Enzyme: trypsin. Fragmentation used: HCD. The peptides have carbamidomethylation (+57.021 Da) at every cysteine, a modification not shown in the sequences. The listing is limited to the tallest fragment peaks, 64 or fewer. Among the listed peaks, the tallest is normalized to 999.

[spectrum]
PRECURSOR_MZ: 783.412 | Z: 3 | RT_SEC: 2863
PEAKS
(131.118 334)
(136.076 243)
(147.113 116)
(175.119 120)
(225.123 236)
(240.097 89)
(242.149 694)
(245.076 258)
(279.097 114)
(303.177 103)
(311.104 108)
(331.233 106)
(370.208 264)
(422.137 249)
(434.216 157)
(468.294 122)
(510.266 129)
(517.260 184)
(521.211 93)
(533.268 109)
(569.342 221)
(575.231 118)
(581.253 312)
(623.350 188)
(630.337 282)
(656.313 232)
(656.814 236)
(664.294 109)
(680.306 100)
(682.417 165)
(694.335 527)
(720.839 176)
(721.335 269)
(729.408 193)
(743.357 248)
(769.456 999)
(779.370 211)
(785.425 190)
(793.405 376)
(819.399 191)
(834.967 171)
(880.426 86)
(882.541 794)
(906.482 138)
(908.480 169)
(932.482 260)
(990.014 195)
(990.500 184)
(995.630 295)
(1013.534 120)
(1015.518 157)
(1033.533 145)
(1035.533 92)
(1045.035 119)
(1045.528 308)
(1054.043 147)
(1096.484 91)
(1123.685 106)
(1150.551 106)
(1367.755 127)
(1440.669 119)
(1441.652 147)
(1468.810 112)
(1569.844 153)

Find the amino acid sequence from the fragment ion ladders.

In neutral form, the 3+ precursor at m/z 783.412 has a mass of 2347.214 Da.

y series, reading in from the C-terminus, initial value water plus a proton (19.018):
y1 147.113: +128.095 = K
y3 331.233: +184.120 = possibly A + L/I (order not shown)
y4 468.294: +137.061 = H
y5 569.342: +101.048 = T
y6 682.417: +113.075 = L/I
y7 769.456: +87.039 = S
y8 882.541: +113.085 = L/I
y9 995.630: +113.089 = L/I
y10 1123.685: +128.055 = Q
y12 1367.755: +244.070 = possibly D + E, or M(+15.99) + P (order not shown)
y13 1468.810: +101.055 = T
y14 1569.844: +101.034 = T
Whole peptide (MH+) minus the last y ion: 778.38 = a gap, not read here

b-ion series, N-terminus onward, starting at 1.007 (a proton):
b2 242.149: +241.142 = possibly L/I + Q (order not shown)
b3 370.208: +128.059 = Q
b4 533.268: +163.060 = Y
b5 680.306: +147.038 = M(+15.99)
b6 779.370: +99.064 = V
b7 880.426: +101.056 = T
b9 1096.484: +216.058 = possibly D + T, or E + S (order not shown)

Joining the ladders at b 1096.484 and y 1367.755: 115.01 = D
Joining the ladders at b 1096.484 and y 1123.685: 129.06 = E

Reading, N- to C-terminus: [241.142]QYM(ox)VTTDEQLLSLTH[184.120]K (unresolved stretches are given as masses). L is written for L/I.

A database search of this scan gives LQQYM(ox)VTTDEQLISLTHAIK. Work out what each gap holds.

Gap 241.142 -> LQ (241.143)
Gap 184.120 -> AI (184.121)
Total: 2347.209 Da calculated, 2347.214 Da from the precursor.

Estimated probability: 0.99
Interpreted peaks: y1 147.113, y3 331.233, y4 468.294, y5 569.342, y6 682.417, y7 769.456, y8 882.541, y9 995.630, y10 1123.685, y12 1367.755, y13 1468.810, y14 1569.844, y14^2+ 785.425, y15^2+ 834.967, y16^2+ 908.480, y17^2+ 990.014, y18^2+ 1054.043, b2 242.149, b3 370.208, b4 533.268, b5 680.306, b6 779.370, b7 880.426, b9 1096.484, b18^2+ 1045.035, y18-NH3^2+ 1045.528, b2-NH3 225.123, int(DE) 245.076, int(YM(ox)) 311.104, imm Y 136.076